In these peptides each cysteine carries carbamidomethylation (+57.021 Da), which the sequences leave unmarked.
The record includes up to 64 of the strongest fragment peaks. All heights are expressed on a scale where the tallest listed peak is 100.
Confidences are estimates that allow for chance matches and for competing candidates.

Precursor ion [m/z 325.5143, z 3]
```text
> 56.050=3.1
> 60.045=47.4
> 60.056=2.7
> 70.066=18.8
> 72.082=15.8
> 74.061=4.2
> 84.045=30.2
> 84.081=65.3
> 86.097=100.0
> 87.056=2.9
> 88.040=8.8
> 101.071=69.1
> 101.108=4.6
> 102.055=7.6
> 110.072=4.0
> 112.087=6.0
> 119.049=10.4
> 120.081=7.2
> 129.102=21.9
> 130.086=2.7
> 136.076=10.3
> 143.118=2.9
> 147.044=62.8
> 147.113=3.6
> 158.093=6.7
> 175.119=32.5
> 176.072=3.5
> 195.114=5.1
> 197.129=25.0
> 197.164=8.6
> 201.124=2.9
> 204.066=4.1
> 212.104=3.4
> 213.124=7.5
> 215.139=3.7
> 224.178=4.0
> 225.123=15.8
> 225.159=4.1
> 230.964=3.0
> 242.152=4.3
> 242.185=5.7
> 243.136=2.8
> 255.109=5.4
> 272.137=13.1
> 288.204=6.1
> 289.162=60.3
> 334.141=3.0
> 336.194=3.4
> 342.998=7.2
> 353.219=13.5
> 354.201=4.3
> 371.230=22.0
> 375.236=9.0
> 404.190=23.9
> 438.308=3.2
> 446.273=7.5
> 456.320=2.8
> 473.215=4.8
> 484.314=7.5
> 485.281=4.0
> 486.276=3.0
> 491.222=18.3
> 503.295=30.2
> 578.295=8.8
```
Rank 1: KLELSDNR, probability 99%
Theoretical neutral mass: 973.5193 Da; Precursor error: +1.9 ppm; Intensity explained: 54%; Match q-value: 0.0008; Protein: Acidic leucine-rich nuclear phosphoprotein 32 family member A (ANP32A, P39687); Precursor neutral mass: 973.521 Da
Labelled peaks:
m/z 86.097: imm. L/I
m/z 84.081: imm. K-NH3
m/z 289.162: y(2)+
m/z 60.045: imm. S
m/z 175.119: y(1)+
m/z 84.045: imm. E-H2O
m/z 404.190: y(3)+
m/z 371.230: b(3)+
m/z 491.222: y(4)+
m/z 353.219: b(3)-H2O+
m/z 272.137: y(2)-NH3+
m/z 88.040: imm. D
m/z 102.055: imm. E
m/z 484.314: b(4)+
m/z 158.093: y(1)-NH3+
m/z 112.087: imm. R-NH3
m/z 242.185: b(2)+
m/z 473.215: y(4)-H2O+
m/z 101.108: a(1)+
m/z 354.201: b(3)-NH3+
m/z 225.159: b(2)-NH3+
m/z 224.178: b(2)-H2O+
m/z 87.056: imm. N
m/z 456.320: a(4)+

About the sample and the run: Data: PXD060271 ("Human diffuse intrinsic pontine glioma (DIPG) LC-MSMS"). The sample under study is from Homo sapiens. Sample conditions: material: cells; extract: anti-Flag immunoprecipitation. The protease here was trypsin. Instrument = Q Exactive HF; fragmentation = HCD.